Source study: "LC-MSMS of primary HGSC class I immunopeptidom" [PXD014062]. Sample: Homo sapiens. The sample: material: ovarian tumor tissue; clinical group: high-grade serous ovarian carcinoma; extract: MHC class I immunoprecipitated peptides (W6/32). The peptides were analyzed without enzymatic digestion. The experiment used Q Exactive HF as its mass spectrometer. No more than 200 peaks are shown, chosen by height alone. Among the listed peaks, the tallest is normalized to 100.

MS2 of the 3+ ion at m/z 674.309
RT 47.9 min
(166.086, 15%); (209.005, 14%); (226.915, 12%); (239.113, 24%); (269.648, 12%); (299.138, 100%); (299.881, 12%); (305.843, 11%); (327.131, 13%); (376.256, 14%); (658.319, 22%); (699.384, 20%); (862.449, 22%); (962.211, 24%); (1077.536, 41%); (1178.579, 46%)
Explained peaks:
y1	166.086
internal TH	239.113
a2	299.138
b2	327.131
y10++	658.319
y5	699.384
y6	862.449
y8	1077.536
y9	1178.579
Best hit: YYYDTHTNTYYLRTF [99%]
PTMs: none; Cleavages seen: 7 of 14; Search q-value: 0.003; From protein: Solute carrier family 12 member 2 (SLC12A2, P55011); Species: Homo sapiens; Order taken from the database: Y3-T5, N8-T9, Y11-T14